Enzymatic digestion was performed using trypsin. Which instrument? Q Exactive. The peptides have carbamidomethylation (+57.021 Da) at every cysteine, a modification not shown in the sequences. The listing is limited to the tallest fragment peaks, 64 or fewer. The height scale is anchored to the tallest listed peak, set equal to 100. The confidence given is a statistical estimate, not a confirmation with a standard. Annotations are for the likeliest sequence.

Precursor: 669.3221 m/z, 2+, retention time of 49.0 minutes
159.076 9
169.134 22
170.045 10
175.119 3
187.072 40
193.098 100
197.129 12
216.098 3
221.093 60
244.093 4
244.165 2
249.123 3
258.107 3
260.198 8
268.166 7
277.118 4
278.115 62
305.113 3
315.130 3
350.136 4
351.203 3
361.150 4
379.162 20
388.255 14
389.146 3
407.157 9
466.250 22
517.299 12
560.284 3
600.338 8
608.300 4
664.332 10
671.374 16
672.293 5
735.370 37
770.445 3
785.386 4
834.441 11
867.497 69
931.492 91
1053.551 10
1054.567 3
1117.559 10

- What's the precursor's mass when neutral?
  Neutral mass: 1336.630 Da; formula: (m/z − 1.00728) × 2.

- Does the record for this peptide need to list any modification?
  Yes, list oxidation on M8.

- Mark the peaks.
  260.198: y2 +LK; 388.255: y4 +GA; 517.299: y5 +E; 664.332: y6 +M(ox); 735.370: y7 +A; 834.441: y8 +V; 931.492: y9 +P; 466.250: y9++; 1117.559: y11 +GE; 221.093: b2 +GY; 278.115: b3 +G; 407.157: b4 +E; 600.338: y6-CH4SO; 671.374: y7-CH4SO; 770.445: y8-CH4SO; 867.497: y9-CH4SO; 389.146: b4-H2O; 193.098: a2; 379.162: a4; 159.076: internal GE-CO; 169.134: internal PV-CO; 187.072: internal GE; 197.129: internal PV; 258.107: internal EGA; 268.166: internal PVA; 350.136: internal YGE

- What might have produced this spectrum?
  GYGEPVAM(ox)EGALK (99%)